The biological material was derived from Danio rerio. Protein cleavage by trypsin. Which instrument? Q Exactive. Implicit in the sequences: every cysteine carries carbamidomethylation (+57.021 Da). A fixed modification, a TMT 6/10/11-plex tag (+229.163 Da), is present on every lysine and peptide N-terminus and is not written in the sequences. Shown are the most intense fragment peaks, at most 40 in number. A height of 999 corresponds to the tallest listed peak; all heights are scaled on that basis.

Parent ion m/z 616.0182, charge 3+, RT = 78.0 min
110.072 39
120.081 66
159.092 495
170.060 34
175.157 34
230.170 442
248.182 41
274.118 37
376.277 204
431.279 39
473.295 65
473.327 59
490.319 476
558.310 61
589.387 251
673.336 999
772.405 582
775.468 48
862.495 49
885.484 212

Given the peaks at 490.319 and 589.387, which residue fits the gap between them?
The spacing of 99.068 matches valine (V), whose residue mass is 99.068.

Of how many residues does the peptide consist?
Peptide length = 12 residues.

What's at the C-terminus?
Lysine (K).

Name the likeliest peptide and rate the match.
VNDDVIVSWVNK
Probability correct: 0.99

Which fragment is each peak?
159.09,imm W
230.17,cleaved tag
274.12,int. SW
376.28,y1
473.30,y2-NH3
490.32,y2
558.31,b3
589.39,y3
673.34,b4
772.41,b5
775.47,y4
862.50,y5
885.48,b6

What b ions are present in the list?
b3, b4, b5 and b6.

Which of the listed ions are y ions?
y1, y2, y3, y4 and y5.

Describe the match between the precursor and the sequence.
The computed m/z is 616.0207; the error is therefore -4.0 ppm.